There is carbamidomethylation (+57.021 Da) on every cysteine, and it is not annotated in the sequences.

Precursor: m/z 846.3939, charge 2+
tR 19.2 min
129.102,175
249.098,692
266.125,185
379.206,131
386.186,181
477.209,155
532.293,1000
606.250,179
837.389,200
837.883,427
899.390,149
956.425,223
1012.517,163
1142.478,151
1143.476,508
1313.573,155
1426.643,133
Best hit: QHLDELGHDDPCKK - very likely, 90%
Molecular formula: C70H110N22O25S
Monoisotopic mass: 1690.7733 Da
Intensity explained: 97%
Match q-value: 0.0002
Order not shown by the fragments: Q1-H2, D4-L6, H8-D10, P11-K14
Matched peaks:
532.293  y(4)
249.098  b(2)-NH3
1143.476  b(10)-NH3
837.883  p-NH3^2
956.425  y(8)
837.389  p-H2O^2
266.125  b(2)
386.186  PCK internal
606.250  b(5)-NH3
129.102  y(1)-H2O
1313.573  y(11)
477.209  b(4)-NH3
1142.478  b(10)-H2O
899.390  y(7)
1426.643  y(12)
379.206  b(3)

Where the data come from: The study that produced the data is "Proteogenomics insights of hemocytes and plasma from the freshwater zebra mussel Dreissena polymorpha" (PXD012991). The analysed material came from Dreissena polymorpha. Enzyme used for proteolysis: trypsin. The mass spectrometer was Q Exactive.